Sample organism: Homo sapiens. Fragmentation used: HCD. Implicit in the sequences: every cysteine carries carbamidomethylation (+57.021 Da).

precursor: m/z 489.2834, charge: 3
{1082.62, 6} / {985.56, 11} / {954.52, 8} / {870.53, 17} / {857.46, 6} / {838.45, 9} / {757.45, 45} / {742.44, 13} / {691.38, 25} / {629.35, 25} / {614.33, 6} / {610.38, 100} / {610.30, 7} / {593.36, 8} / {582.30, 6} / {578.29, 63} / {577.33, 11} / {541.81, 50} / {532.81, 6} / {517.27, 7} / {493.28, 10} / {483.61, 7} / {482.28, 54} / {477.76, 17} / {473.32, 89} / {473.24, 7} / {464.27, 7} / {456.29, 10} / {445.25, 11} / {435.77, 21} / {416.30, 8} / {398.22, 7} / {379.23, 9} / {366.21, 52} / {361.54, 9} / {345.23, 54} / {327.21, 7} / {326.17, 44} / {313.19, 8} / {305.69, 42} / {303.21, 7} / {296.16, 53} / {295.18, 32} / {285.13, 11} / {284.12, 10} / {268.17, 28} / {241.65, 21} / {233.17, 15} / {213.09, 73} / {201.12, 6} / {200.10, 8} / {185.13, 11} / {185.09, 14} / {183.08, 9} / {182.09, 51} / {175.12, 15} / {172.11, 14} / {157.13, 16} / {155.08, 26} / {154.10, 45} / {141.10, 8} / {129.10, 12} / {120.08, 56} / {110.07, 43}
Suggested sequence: QALAPDLFHGLRK
Certainty: 99%
Not ruled out: none close
Elemental formula: C67H108N20O17 | Monoisotopic mass: 1464.8201 Da | Error: +5.6 ppm | Matched intensity: 74% | Cleavages seen: 10 of 12 | Species: Homo sapiens | Stretches of unproven order: Q1-A2, R12-K13
Ions assigned: 110.07 is imm(H) | 120.08 is imm(F) | 129.10 is y1-H2O | 157.13 is internal AL-CO | 172.11 is a2 | 182.09 is b2-H2O | 183.08 is b2-NH3 | 185.09 is internal PD-CO | 185.13 is internal AL | 200.10 is b2 | 213.09 is internal PD | 284.12 is internal APD | 285.13 is internal FH | 295.18 is b3-H2O | 296.16 is b3-NH3 | 303.21 is y2 | 305.69 is y5++ | 313.19 is b3 | 326.17 is internal PDL | 327.21 is internal GLR | 366.21 is b4-H2O | 379.23 is y6++ | 398.22 is internal LFH | 416.30 is y3 | 435.77 is y7++ | 456.29 is y4-NH3 | 464.27 is internal HGLR | 473.24 is internal PDLF | 473.32 is y4 | 493.28 is y8++ | 532.81 is y9-H2O++ | 541.81 is y9++ | 577.33 is y10++ | 578.29 is b6-H2O | 593.36 is y5-NH3 | 610.30 is internal PDLFH | 610.38 is y5 | 691.38 is b7-H2O | 757.45 is y6 | 838.45 is b8-H2O | 870.53 is y7 | 985.56 is y8 | 1082.62 is y9